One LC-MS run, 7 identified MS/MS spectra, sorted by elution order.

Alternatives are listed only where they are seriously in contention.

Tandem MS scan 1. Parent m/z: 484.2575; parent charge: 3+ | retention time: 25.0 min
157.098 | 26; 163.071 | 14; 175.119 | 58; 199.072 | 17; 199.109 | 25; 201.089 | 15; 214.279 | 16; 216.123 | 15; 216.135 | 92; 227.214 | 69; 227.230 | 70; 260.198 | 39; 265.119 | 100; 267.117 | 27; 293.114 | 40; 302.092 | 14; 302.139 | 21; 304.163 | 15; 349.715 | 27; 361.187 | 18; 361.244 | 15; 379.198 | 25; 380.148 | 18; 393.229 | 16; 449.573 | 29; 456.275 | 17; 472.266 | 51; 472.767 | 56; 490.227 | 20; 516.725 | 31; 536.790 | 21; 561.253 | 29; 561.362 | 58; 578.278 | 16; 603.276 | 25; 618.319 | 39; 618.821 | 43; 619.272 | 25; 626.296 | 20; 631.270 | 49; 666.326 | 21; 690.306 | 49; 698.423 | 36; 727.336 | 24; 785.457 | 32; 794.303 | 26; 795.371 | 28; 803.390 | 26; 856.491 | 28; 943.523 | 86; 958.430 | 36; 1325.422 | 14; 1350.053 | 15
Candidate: SKYESASHSLTIK [near certain]
Modified residues: none
Formula: C63H103N17O22
Protein match: Protein disulfide-isomerase A4 (pdia4, Q1ECX9)
Protein positions: 362-374
Peak identities:
157.098 | 26 "none"; 163.071 | 14 "none"; 175.119 | 58 "none"; 199.072 | 17 "none"; 199.109 | 25 "b2-NH3+"; 201.089 | 15 "none"; 214.279 | 16 "none"; 216.123 | 15 "none"; 216.135 | 92 "b2+"; 227.214 | 69 "none"; 227.230 | 70 "none"; 260.198 | 39 "y2+"; 265.119 | 100 "none"; 267.117 | 27 "none"; 293.114 | 40 "none"; 302.092 | 14 "none"; 302.139 | 21 "none"; 304.163 | 15 "none"; 349.715 | 27 "y6++"; 361.187 | 18 "b3-H2O+"; 361.244 | 15 "y3+"; 379.198 | 25 "b3+"; 380.148 | 18 "int YES"; 393.229 | 16 "y7++"; 449.573 | 29 "none"; 456.275 | 17 "none"; 472.266 | 51 "y9++"; 472.767 | 56 "y9++ 13C"; 490.227 | 20 "b4-H2O+"; 516.725 | 31 "none"; 536.790 | 21 "y10++"; 561.253 | 29 "none"; 561.362 | 58 "y5+"; 578.278 | 16 "none"; 603.276 | 25 "none"; 618.319 | 39 "y11++"; 618.821 | 43 "y11++ 13C"; 619.272 | 25 "none"; 626.296 | 20 "none"; 631.270 | 49 "none"; 666.326 | 21 "none"; 690.306 | 49 "none"; 698.423 | 36 "y6+"; 727.336 | 24 "none"; 785.457 | 32 "y7+"; 794.303 | 26 "none"; 795.371 | 28 "none"; 803.390 | 26 "none"; 856.491 | 28 "y8+"; 943.523 | 86 "y9+"; 958.430 | 36 "none"; 1325.422 | 14 "none"; 1350.053 | 15 "none"

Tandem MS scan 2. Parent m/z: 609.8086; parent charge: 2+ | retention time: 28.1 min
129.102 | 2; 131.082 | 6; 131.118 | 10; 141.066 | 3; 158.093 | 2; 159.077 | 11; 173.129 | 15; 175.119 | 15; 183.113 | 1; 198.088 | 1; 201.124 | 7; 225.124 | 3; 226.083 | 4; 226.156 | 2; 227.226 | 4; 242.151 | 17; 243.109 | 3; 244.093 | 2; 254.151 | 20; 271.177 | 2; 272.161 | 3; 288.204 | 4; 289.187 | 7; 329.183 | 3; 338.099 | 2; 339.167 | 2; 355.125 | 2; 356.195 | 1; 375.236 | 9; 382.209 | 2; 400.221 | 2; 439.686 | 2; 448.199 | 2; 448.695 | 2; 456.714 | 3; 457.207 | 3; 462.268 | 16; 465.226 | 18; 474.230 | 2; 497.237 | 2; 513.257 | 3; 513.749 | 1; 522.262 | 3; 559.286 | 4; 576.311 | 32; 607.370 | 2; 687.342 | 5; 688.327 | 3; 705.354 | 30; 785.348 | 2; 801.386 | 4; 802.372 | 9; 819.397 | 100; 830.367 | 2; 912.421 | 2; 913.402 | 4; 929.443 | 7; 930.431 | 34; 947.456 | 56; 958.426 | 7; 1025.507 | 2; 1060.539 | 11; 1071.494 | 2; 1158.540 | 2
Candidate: ASLQNENSSLR [near certain]
Modified residues: none
Formula: C48H83N17O20
Protein match: Sarcolemma associated protein b isoform X1 (slmapb, A0A8M2B8Z6)
Protein positions: 223-233
Peak identities:
129.102 | 2 "none"; 131.082 | 6 "a2+"; 131.118 | 10 "none"; 141.066 | 3 "b2-H2O+"; 158.093 | 2 "y1-NH3+"; 159.077 | 11 "b2+"; 173.129 | 15 "int SL-CO"; 175.119 | 15 "y1+"; 183.113 | 1 "int SL-H2O"; 198.088 | 1 "none"; 201.124 | 7 "int SL"; 225.124 | 3 "none"; 226.083 | 4 "int NE-H2O"; 226.156 | 2 "none"; 227.226 | 4 "none"; 242.151 | 17 "int LQ"; 243.109 | 3 "int QN"; 244.093 | 2 "int NE"; 254.151 | 20 "b3-H2O+"; 271.177 | 2 "y2-NH3+"; 272.161 | 3 "b3+"; 288.204 | 4 "y2+"; 289.187 | 7 "none"; 329.183 | 3 "int SLQ"; 338.099 | 2 "none"; 339.167 | 2 "none"; 355.125 | 2 "none"; 356.195 | 1 "int LQN"; 375.236 | 9 "y3+"; 382.209 | 2 "b4-H2O+"; 400.221 | 2 "b4+"; 439.686 | 2 "none"; 448.199 | 2 "none"; 448.695 | 2 "none"; 456.714 | 3 "none"; 457.207 | 3 "none"; 462.268 | 16 "y4+"; 465.226 | 18 "y8-H2O++"; 474.230 | 2 "y8++"; 497.237 | 2 "b5-NH3+"; 513.257 | 3 "none"; 513.749 | 1 "none"; 522.262 | 3 "y9-NH3++"; 559.286 | 4 "y5-NH3+"; 576.311 | 32 "y5+"; 607.370 | 2 "none"; 687.342 | 5 "y6-H2O+"; 688.327 | 3 "y6-NH3+"; 705.354 | 30 "y6+"; 785.348 | 2 "none"; 801.386 | 4 "y7-H2O+"; 802.372 | 9 "y7-NH3+"; 819.397 | 100 "y7+"; 830.367 | 2 "none"; 912.421 | 2 "none"; 913.402 | 4 "b9-H2O+"; 929.443 | 7 "y8-H2O+"; 930.431 | 34 "y8-NH3+"; 947.456 | 56 "y8+"; 958.426 | 7 "none"; 1025.507 | 2 "none"; 1060.539 | 11 "y9+"; 1071.494 | 2 "none"; 1158.540 | 2 "none"

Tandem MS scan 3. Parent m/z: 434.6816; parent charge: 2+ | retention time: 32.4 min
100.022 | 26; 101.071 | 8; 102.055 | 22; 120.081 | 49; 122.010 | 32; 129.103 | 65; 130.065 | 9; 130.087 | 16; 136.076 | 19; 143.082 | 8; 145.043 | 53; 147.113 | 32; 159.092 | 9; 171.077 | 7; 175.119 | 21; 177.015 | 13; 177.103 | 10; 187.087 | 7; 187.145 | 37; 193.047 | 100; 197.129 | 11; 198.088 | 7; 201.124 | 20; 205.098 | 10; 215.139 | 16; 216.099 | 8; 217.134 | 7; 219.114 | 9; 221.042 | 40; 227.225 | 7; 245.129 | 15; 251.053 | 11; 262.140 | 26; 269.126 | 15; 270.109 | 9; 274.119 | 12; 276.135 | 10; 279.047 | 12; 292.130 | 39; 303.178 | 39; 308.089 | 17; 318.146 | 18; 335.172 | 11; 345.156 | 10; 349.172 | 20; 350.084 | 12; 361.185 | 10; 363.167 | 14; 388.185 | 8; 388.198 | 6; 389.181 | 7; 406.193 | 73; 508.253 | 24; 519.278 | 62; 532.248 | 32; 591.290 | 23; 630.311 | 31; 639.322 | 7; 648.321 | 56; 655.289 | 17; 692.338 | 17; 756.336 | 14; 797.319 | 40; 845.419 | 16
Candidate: AC[+45.9877]ELGSDK [very likely]
Protein match: Bucky ball (buc, H0WFA5)
Protein positions: 141-148
Peak identities:
100.022 | 26 "none"; 101.071 | 8 "none"; 102.055 | 22 "Imm-E"; 120.081 | 49 "none"; 122.010 | 32 "none"; 129.103 | 65 "y1-H2O+"; 130.065 | 9 "none"; 130.087 | 16 "y1-NH3+"; 136.076 | 19 "none"; 143.082 | 8 "none"; 145.043 | 53 "none"; 147.113 | 32 "y1+"; 159.092 | 9 "none"; 171.077 | 7 "none"; 175.119 | 21 "none"; 177.015 | 13 "none"; 177.103 | 10 "none"; 187.087 | 7 "none"; 187.145 | 37 "none"; 193.047 | 100 "a2+"; 197.129 | 11 "none"; 198.088 | 7 "none"; 201.124 | 20 "none"; 205.098 | 10 "none"; 215.139 | 16 "none"; 216.099 | 8 "none"; 217.134 | 7 "none"; 219.114 | 9 "none"; 221.042 | 40 "b2+"; 227.225 | 7 "none"; 245.129 | 15 "none"; 251.053 | 11 "none"; 262.140 | 26 "y2+"; 269.126 | 15 "none"; 270.109 | 9 "none"; 274.119 | 12 "none"; 276.135 | 10 "none"; 279.047 | 12 "none"; 292.130 | 39 "none"; 303.178 | 39 "none"; 308.089 | 17 "none"; 318.146 | 18 "none"; 335.172 | 11 "none"; 345.156 | 10 "none"; 349.172 | 20 "y3+"; 350.084 | 12 "b3+"; 361.185 | 10 "none"; 363.167 | 14 "none"; 388.185 | 8 "y4-H2O+"; 388.198 | 6 "none"; 389.181 | 7 "none"; 406.193 | 73 "y4+"; 508.253 | 24 "none"; 519.278 | 62 "y5+"; 532.248 | 32 "none"; 591.290 | 23 "none"; 630.311 | 31 "y6-H2O+"; 639.322 | 7 "none"; 648.321 | 56 "y6+"; 655.289 | 17 "none"; 692.338 | 17 "none"; 756.336 | 14 "none"; 797.319 | 40 "y7+"; 845.419 | 16 "none"

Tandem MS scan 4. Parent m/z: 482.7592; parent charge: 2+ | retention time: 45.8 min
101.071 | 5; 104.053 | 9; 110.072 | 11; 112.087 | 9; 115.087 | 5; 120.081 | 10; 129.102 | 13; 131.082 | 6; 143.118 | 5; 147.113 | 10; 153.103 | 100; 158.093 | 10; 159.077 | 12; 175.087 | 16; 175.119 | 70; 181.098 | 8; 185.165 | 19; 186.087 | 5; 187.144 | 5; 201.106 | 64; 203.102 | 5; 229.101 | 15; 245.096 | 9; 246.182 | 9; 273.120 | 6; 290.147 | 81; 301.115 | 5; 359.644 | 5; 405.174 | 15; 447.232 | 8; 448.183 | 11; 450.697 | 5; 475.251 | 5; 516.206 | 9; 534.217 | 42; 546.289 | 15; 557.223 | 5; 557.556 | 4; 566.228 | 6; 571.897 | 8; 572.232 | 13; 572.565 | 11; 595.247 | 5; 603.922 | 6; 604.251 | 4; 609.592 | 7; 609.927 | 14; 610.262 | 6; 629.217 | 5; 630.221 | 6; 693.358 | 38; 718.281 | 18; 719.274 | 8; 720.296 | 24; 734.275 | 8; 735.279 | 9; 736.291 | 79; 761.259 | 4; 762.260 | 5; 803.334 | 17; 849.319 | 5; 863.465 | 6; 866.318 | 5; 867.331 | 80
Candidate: TGIFANDVK [very likely]
Modified residues: none
Formula: C43H69N11O14
Protein match: Eukaryotic translation initiation factor 3 subunit B (eif3ba, X1WET9)
Protein positions: 184-192
Peak identities:
101.071 | 5 "none"; 104.053 | 9 "none"; 110.072 | 11 "none"; 112.087 | 9 "none"; 115.087 | 5 "none"; 120.081 | 10 "Imm-F"; 129.102 | 13 "y1-H2O+"; 131.082 | 6 "a2+"; 143.118 | 5 "none"; 147.113 | 10 "y1+"; 153.103 | 100 "none"; 158.093 | 10 "none"; 159.077 | 12 "b2+"; 175.087 | 16 "none"; 175.119 | 70 "none"; 181.098 | 8 "none"; 185.165 | 19 "none"; 186.087 | 5 "none"; 187.144 | 5 "none"; 201.106 | 64 "none"; 203.102 | 5 "none"; 229.101 | 15 "none"; 245.096 | 9 "none"; 246.182 | 9 "y2+"; 273.120 | 6 "none"; 290.147 | 81 "none"; 301.115 | 5 "none"; 359.644 | 5 "none"; 405.174 | 15 "none"; 447.232 | 8 "none"; 448.183 | 11 "none"; 450.697 | 5 "none"; 475.251 | 5 "y4+"; 516.206 | 9 "none"; 534.217 | 42 "none"; 546.289 | 15 "y5+"; 557.223 | 5 "none"; 557.556 | 4 "none"; 566.228 | 6 "none"; 571.897 | 8 "none"; 572.232 | 13 "none"; 572.565 | 11 "none"; 595.247 | 5 "none"; 603.922 | 6 "none"; 604.251 | 4 "none"; 609.592 | 7 "none"; 609.927 | 14 "none"; 610.262 | 6 "none"; 629.217 | 5 "none"; 630.221 | 6 "none"; 693.358 | 38 "y6+"; 718.281 | 18 "none"; 719.274 | 8 "none"; 720.296 | 24 "none"; 734.275 | 8 "none"; 735.279 | 9 "none"; 736.291 | 79 "none"; 761.259 | 4 "none"; 762.260 | 5 "none"; 803.334 | 17 "none"; 849.319 | 5 "none"; 863.465 | 6 "y8+"; 866.318 | 5 "none"; 867.331 | 80 "none"

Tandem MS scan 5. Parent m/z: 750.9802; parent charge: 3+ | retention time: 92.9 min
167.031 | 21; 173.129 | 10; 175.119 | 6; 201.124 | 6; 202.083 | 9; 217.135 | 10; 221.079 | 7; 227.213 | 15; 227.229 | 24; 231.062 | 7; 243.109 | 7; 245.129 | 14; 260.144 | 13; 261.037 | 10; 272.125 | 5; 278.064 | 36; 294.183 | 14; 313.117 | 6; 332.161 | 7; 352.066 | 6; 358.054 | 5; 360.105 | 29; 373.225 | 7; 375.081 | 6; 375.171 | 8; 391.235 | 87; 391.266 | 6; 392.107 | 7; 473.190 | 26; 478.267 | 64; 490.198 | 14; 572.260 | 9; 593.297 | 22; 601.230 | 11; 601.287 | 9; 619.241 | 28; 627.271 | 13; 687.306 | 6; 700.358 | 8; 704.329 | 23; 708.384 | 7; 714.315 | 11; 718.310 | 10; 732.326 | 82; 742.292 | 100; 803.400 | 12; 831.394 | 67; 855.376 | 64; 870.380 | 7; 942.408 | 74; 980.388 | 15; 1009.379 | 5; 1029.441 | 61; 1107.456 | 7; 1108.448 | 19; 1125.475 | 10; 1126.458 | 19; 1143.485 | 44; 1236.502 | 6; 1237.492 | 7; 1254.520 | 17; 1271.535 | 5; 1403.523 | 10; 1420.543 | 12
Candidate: MKDDEIVC[+45.9877]QNSSLC[+45.9877]DSPFK [very likely]
Protein match: inorganic diphosphatase (ppa2, A0A0R4IRJ2)
Protein positions: 289-307
Peak identities:
167.031 | 21 "none"; 173.129 | 10 "int SL-CO"; 175.119 | 6 "none"; 201.124 | 6 "int SL"; 202.083 | 9 "int NS"; 217.135 | 10 "int PF-CO"; 221.079 | 7 "none"; 227.213 | 15 "none"; 227.229 | 24 "none"; 231.062 | 7 "int DD"; 243.109 | 7 "int QN"; 245.129 | 14 "int PF"; 260.144 | 13 "b2+"; 261.037 | 10 "none"; 272.125 | 5 "none"; 278.064 | 36 "int C[+45.9877]Q"; 294.183 | 14 "y2+"; 313.117 | 6 "none"; 332.161 | 7 "int SPF"; 352.066 | 6 "int C[+45.9877]DS"; 358.054 | 5 "none"; 360.105 | 29 "int DDE"; 373.225 | 7 "y3-H2O+"; 375.081 | 6 "none"; 375.171 | 8 "b3+"; 391.235 | 87 "y3+"; 391.266 | 6 "none"; 392.107 | 7 "int C[+45.9877]QN"; 473.190 | 26 "int DDEI"; 478.267 | 64 "y4+"; 490.198 | 14 "b4+"; 572.260 | 9 "none"; 593.297 | 22 "y5+"; 601.230 | 11 "b5-H2O+"; 601.287 | 9 "none"; 619.241 | 28 "b5+"; 627.271 | 13 "y11-H2O++"; 687.306 | 6 "none"; 700.358 | 8 "none"; 704.329 | 23 "a6+"; 708.384 | 7 "none"; 714.315 | 11 "b6-H2O+"; 718.310 | 10 "none"; 732.326 | 82 "b6+"; 742.292 | 100 "y6+"; 803.400 | 12 "a7+"; 831.394 | 67 "b7+"; 855.376 | 64 "y7+"; 870.380 | 7 "none"; 942.408 | 74 "y8+"; 980.388 | 15 "b8+"; 1009.379 | 5 "none"; 1029.441 | 61 "y9+"; 1107.456 | 7 "none"; 1108.448 | 19 "b9+"; 1125.475 | 10 "y10-H2O+"; 1126.458 | 19 "y10-NH3+"; 1143.485 | 44 "y10+"; 1236.502 | 6 "none"; 1237.492 | 7 "none"; 1254.520 | 17 "y11-NH3+"; 1271.535 | 5 "y11+"; 1403.523 | 10 "y12-NH3+"; 1420.543 | 12 "y12+"

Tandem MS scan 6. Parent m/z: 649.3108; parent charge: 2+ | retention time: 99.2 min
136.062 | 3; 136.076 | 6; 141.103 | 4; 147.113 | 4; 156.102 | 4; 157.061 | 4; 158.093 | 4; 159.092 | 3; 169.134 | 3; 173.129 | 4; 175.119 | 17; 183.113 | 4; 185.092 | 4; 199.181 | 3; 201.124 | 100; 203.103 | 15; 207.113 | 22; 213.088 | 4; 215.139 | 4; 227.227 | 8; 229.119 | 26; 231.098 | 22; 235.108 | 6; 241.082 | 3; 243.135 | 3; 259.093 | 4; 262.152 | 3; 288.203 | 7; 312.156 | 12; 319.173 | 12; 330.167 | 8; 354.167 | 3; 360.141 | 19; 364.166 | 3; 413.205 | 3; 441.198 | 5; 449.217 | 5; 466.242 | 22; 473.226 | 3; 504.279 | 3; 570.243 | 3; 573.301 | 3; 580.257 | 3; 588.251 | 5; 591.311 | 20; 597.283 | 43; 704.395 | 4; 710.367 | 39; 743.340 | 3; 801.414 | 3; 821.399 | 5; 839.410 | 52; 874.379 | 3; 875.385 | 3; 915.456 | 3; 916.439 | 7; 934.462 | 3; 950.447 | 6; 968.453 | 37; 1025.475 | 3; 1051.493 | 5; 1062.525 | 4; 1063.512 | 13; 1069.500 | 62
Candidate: DITEEIMFGSR [near certain]
Modified residues: none
Formula: C55H88N14O20S
Protein match: Eukaryotic translation initiation factor 4 gamma 3 isoform X1 (eif4g3a, A0A8M3BDQ6)
Protein positions: 323-333
Peak identities:
136.062 | 3 "none"; 136.076 | 6 "none"; 141.103 | 4 "none"; 147.113 | 4 "none"; 156.102 | 4 "none"; 157.061 | 4 "none"; 158.093 | 4 "y1-NH3+"; 159.092 | 3 "none"; 169.134 | 3 "none"; 173.129 | 4 "none"; 175.119 | 17 "y1+"; 183.113 | 4 "none"; 185.092 | 4 "none"; 199.181 | 3 "none"; 201.124 | 100 "a2+"; 203.103 | 15 "int TE-CO"; 207.113 | 22 "none"; 213.088 | 4 "int TE-H2O"; 215.139 | 4 "int IT"; 227.227 | 8 "none"; 229.119 | 26 "b2+"; 231.098 | 22 "int TE"; 235.108 | 6 "none"; 241.082 | 3 "int EE-H2O"; 243.135 | 3 "int EI"; 259.093 | 4 "int EE"; 262.152 | 3 "y2+"; 288.203 | 7 "none"; 312.156 | 12 "b3-H2O+"; 319.173 | 12 "y3+"; 330.167 | 8 "b3+"; 354.167 | 3 "none"; 360.141 | 19 "int TEE"; 364.166 | 3 "none"; 413.205 | 3 "none"; 441.198 | 5 "b4-H2O+"; 449.217 | 5 "y4-NH3+"; 466.242 | 22 "y4+"; 473.226 | 3 "int ITEE"; 504.279 | 3 "none"; 570.243 | 3 "b5-H2O+"; 573.301 | 3 "none"; 580.257 | 3 "y5-NH3+"; 588.251 | 5 "b5+"; 591.311 | 20 "none"; 597.283 | 43 "y5+"; 704.395 | 4 "none"; 710.367 | 39 "y6+"; 743.340 | 3 "none"; 801.414 | 3 "none"; 821.399 | 5 "y7-H2O+"; 839.410 | 52 "y7+"; 874.379 | 3 "none"; 875.385 | 3 "none"; 915.456 | 3 "none"; 916.439 | 7 "none"; 934.462 | 3 "none"; 950.447 | 6 "y8-H2O+"; 968.453 | 37 "y8+"; 1025.475 | 3 "none"; 1051.493 | 5 "y9-H2O+"; 1062.525 | 4 "none"; 1063.512 | 13 "none"; 1069.500 | 62 "y9+"

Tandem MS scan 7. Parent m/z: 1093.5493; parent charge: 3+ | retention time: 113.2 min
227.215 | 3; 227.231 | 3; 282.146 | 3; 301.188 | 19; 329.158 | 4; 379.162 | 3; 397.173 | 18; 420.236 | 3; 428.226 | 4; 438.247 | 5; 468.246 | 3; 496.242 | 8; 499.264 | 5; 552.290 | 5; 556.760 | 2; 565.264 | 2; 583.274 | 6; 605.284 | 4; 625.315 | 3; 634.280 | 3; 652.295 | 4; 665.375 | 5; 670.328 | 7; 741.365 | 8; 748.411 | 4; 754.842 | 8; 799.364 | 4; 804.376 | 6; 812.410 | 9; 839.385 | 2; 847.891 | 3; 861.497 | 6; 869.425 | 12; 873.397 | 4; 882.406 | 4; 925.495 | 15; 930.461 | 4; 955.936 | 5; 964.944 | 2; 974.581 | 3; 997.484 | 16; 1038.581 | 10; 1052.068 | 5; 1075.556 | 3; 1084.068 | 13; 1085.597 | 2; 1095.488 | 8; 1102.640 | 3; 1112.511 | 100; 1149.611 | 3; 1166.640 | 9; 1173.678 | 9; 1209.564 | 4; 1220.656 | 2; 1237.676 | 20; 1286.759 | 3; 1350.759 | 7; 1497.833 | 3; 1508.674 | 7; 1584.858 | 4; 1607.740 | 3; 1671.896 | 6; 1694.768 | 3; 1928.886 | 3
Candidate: RGDVAGNAQQDPPSDVSSFIAQIIM[+15.9949]LNHPGK [near certain]
Modified residues: oxidation on M25
Formula: C140H224N42O47S
Protein match: Elongation factor 1-alpha (eef1a1l3, Q7ZWA1)
Protein positions: 347-377
Peak identities:
227.215 | 3 "none"; 227.231 | 3 "none"; 282.146 | 3 "int PPS"; 301.188 | 19 "y3+"; 329.158 | 4 "b3+"; 379.162 | 3 "none"; 397.173 | 18 "int DPPS"; 420.236 | 3 "y4-H2O+"; 428.226 | 4 "b4+"; 438.247 | 5 "y4+"; 468.246 | 3 "none"; 496.242 | 8 "int PPSDV"; 499.264 | 5 "b5+"; 552.290 | 5 "y5+"; 556.760 | 2 "b11++"; 565.264 | 2 "none"; 583.274 | 6 "int PPSDVS"; 605.284 | 4 "b12++"; 625.315 | 3 "none"; 634.280 | 3 "none"; 652.295 | 4 "none"; 665.375 | 5 "y6+"; 670.328 | 7 "b7+"; 741.365 | 8 "b8+"; 748.411 | 4 "y7-CH4SO+"; 754.842 | 8 "b15++"; 799.364 | 4 "none"; 804.376 | 6 "b16++"; 812.410 | 9 "y7+"; 839.385 | 2 "b17-NH3++"; 847.891 | 3 "b17++"; 861.497 | 6 "y8-CH4SO+"; 869.425 | 12 "b9+"; 873.397 | 4 "none"; 882.406 | 4 "b18-H2O++"; 925.495 | 15 "y8+"; 930.461 | 4 "none"; 955.936 | 5 "b19-H2O++"; 964.944 | 2 "b19++"; 974.581 | 3 "y9-CH4SO+"; 997.484 | 16 "b10+"; 1038.581 | 10 "y9+"; 1052.068 | 5 "y20-CH4SO++"; 1075.556 | 3 "y20-NH3++"; 1084.068 | 13 "y20++"; 1085.597 | 2 "none"; 1095.488 | 8 "b11-NH3+"; 1102.640 | 3 "y10-CH4SO+"; 1112.511 | 100 "b11+"; 1149.611 | 3 "y10-NH3+"; 1166.640 | 9 "y10+"; 1173.678 | 9 "y11-CH4SO+"; 1209.564 | 4 "b12+"; 1220.656 | 2 "y11-NH3+"; 1237.676 | 20 "y11+"; 1286.759 | 3 "y12-CH4SO+"; 1350.759 | 7 "y12+"; 1497.833 | 3 "y13+"; 1508.674 | 7 "b15+"; 1584.858 | 4 "y14+"; 1607.740 | 3 "b16+"; 1671.896 | 6 "y15+"; 1694.768 | 3 "b17+"; 1928.886 | 3 "b19+"

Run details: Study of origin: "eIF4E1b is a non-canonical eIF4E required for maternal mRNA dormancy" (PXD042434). Source organism: Danio rerio. Protein cleavage by trypsin. These are HCD spectra.